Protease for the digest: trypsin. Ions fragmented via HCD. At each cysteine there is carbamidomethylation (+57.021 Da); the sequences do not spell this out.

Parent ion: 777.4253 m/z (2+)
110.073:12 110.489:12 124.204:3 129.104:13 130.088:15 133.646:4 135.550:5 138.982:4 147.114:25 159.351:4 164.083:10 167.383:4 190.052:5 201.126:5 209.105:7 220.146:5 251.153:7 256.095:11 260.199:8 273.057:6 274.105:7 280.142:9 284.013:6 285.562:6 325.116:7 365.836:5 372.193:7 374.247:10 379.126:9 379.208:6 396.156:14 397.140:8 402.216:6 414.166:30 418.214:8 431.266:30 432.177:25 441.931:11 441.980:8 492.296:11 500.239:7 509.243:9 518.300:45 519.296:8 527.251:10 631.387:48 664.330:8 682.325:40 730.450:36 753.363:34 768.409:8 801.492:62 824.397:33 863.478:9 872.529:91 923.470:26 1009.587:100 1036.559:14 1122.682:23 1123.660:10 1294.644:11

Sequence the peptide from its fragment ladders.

The neutral mass calculated from the precursor m/z 777.4253 and charge 2+ is 1552.836 Da.

y ladder, read from the C-terminal end, beginning with water plus a proton (19.018):
y1 147.114: +128.096 = K
y2 260.199: +113.085 = L/I
y3 374.247: +114.048 = N
y4 431.266: +57.019 = G
y5 518.300: +87.034 = S
y6 631.387: +113.087 = L/I
y7 730.450: +99.063 = V
y8 801.492: +71.042 = A
y9 872.529: +71.037 = A
y10 1009.587: +137.058 = H
y11 1122.682: +113.095 = L/I
From the last y ion to the intact peptide (MH+): 431.16 = a gap that this step does not resolve

b series, N-terminal residue first, counted from a proton (1.007):
b? 274.105: +273.098 = a gap that fits C(+57.02) + L/I, or S + W (order open)
b? 432.177: +158.072 = a gap that fits A + S, or G + T (order open)
b? 682.325: +250.148 = a gap that fits H + L/I (order open)
b? 753.363: +71.038 = A
b? 824.397: +71.034 = A
b? 923.470: +99.073 = V
b? 1036.559: +113.089 = L/I
b? 1294.644: +258.085 = tentatively E + E
From the last b ion to the whole peptide (MH+ - H2O): 241.19 = a gap that fits K + L/I (order open)

So far the sequence reads [273.098 Da][158.072 Da]LHAAVLSGNLK, with masses in place of the unread parts. Read L as L or I.

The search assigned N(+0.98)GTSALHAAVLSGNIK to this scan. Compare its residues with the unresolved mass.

273.098 Da is N(+0.98)GT, whose residues add up to 273.096.
158.072 Da is SA, whose residues add up to 158.069.
The peptide's calculated mass is 1552.821 Da.

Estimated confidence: 99%
Peak identities: y1 at 147.114, y2 at 260.199, y3 at 374.247, y4 at 431.266, y5 at 518.300, y6 at 631.387, y7 at 730.450, y8 at 801.492, y9 at 872.529, y10 at 1009.587, y11 at 1122.682, b3 at 274.105, b5 at 432.177, b7 at 682.325, b8 at 753.363, b9 at 824.397, b10 at 923.470, b11 at 1036.559, b14 at 1294.644, y1-H2O at 129.104, y1-NH3 at 130.088, b3-H2O at 256.095, b5-H2O at 414.166, b6-H2O at 527.251, precursor-H2O 2+ at 768.409, int(LS) at 201.126, int(HA) at 209.105, int(LH) at 251.153, int(HAA) at 280.142, int(LSGN) at 372.193, Imm-H at 110.073